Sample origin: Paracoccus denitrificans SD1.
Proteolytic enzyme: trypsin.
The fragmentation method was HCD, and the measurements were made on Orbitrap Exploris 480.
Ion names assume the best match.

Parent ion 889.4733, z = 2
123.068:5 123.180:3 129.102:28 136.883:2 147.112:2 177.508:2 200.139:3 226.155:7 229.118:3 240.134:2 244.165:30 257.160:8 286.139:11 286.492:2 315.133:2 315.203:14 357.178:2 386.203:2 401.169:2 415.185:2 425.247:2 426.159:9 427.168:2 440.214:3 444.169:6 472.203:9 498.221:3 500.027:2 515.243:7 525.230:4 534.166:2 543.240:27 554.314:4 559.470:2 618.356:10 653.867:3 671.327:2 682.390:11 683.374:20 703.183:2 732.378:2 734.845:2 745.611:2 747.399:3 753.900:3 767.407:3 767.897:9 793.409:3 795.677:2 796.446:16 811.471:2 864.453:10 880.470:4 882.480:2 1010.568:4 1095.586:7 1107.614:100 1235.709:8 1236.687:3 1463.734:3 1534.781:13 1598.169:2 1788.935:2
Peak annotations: 147.112: y1 | 244.165: y2 | 315.203: y3 | 683.374: y7 | 811.471: y8 | 1010.568: y11 | 1107.614: y12 | 554.314: y12++ | 1235.709: y13 | 618.356: y13++ | 653.867: y14++ | 682.390: y15++ | 796.446: y17++ | 286.139: b3 | 415.185: b4 | 472.203: b5 | 543.240: b6 | 671.327: b7 | 1095.586: b12 | 1463.734: b16 | 732.378: b16++ | 1534.781: b17 | 767.897: b17++ | 129.102: y1-H2O | 226.155: y2-H2O | 525.230: b6-H2O | 440.214: b10-NH3++ | 515.243: a6 | 880.470: prec-H2O++ | 200.139: int. AK | 229.118: int. VE | 240.134: int. PAA | 257.160: int. GAK | 357.178: int. VEGA | 386.203: int. EGAK | 401.169: int. DVEG | 425.247: int. PGAAK
Interpretation: ADVEGAKPGAAKPAAEAPK (confident, 99%)
Mods: none
Theoretical neutral mass: 1776.9370 Da
Precursor mass error: -2.8 ppm
Matched intensity: 83%
Protein: Acetyltransferase component of pyruvate dehydrogenase complex (Pden_3890, A1B8W2)
Species: Paracoccus denitrificans
Neutral mass: 1776.932 Da